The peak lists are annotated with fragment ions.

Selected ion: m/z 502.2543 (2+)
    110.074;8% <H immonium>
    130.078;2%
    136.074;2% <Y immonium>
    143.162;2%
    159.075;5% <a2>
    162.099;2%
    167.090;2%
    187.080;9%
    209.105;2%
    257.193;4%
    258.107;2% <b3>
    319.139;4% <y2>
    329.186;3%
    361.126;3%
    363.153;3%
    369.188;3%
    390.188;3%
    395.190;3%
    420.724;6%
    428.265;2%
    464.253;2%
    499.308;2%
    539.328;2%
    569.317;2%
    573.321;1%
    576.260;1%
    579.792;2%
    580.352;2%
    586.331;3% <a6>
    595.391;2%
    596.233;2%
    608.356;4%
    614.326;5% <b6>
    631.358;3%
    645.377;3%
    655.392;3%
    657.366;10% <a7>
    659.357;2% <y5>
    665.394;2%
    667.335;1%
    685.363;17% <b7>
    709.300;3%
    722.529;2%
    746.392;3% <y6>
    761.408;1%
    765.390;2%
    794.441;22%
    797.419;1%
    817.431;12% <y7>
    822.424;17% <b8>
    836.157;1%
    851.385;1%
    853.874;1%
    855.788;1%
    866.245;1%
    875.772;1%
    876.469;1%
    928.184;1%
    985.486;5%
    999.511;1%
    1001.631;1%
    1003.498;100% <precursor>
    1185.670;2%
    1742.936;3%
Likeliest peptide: GEASRLAHY, 0.99
Formula: C43H66N14O14
Theoretical neutral mass: 1002.4883 Da
Mass error: +5.7 ppm
Share of listed intensity explained: 58%
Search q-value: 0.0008
Observed mass: 1002.494 Da
Order not shown by the fragments: G1-E2, R5-L6

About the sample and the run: The sample was obtained from Homo sapiens. The experiment did not involve protease digestion of the sample. The peptides were measured on TripleTOF 5600.